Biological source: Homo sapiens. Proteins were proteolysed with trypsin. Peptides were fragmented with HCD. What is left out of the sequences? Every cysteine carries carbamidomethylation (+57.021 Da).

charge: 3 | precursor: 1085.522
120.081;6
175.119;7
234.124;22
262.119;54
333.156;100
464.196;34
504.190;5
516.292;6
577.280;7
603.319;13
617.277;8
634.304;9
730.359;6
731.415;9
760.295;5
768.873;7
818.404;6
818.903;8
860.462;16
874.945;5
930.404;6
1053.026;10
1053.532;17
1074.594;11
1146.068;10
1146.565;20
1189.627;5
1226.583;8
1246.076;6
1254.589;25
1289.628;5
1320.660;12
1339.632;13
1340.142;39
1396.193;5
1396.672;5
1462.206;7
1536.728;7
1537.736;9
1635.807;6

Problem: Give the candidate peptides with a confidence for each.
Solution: NFAMIGLGCGEGGEIIVTDMDTIEKSNLNR (confidence 99%)

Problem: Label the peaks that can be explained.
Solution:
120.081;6 immonium F
175.119;7 y1
234.124;22 a2
262.119;54 b2
333.156;100 b3
464.196;34 b4
504.190;5 none
516.292;6 y4
577.280;7 b5
603.319;13 y5
617.277;8 b6-17
634.304;9 b6
730.359;6 b7-17
731.415;9 y6
760.295;5 none
768.873;7 y13(2+)
818.404;6 y14(2+)
818.903;8 y14(2+)+i
860.462;16 y7
874.945;5 y15(2+)
930.404;6 none
1053.026;10 y19(2+)
1053.532;17 y19(2+)+i
1074.594;11 y9
1146.068;10 y21(2+)
1146.565;20 y21(2+)+i
1189.627;5 y10
1226.583;8 none
1246.076;6 y23-17(2+)
1254.589;25 y23(2+)
1289.628;5 none
1320.660;12 y11
1339.632;13 y25(2+)
1340.142;39 y25(2+)+i
1396.193;5 y26(2+)
1396.672;5 none
1462.206;7 none
1536.728;7 y13
1537.736;9 y13+i
1635.807;6 y14

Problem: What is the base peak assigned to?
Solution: Identity of m/z 333.156: b3 - the first 3 residues (NFA), charge 1+.

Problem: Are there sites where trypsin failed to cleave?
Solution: Cleavage did not occur after K25; the total is 1.